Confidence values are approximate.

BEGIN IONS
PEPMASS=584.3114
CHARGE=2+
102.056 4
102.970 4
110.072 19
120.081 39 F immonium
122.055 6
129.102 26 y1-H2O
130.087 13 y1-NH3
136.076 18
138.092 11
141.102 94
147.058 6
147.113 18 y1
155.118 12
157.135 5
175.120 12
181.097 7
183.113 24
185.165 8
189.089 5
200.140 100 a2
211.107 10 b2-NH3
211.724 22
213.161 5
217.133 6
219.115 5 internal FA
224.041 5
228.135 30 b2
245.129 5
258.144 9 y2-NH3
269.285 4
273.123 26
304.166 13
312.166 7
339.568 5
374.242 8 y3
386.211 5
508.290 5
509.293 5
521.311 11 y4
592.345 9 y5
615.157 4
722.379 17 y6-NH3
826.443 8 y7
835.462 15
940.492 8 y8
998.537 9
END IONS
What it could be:
  NLNSFAFVQK (prob. 0.99)
PTMs: none
Chemical formula: C54H82N14O15
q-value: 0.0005
Protein match: Aspartyl/glutamyl-tRNA(Asn/Gln) amidotransferase subunit B (gatB, O30509)
Precursor neutral mass: 1166.608 Da

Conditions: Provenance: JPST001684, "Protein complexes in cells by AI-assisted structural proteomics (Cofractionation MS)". This one is from Bacillus subtilis subsp. subtilis str. 168. Protease for the digest: trypsin. Tandem mass spectra were obtained on Q Exactive.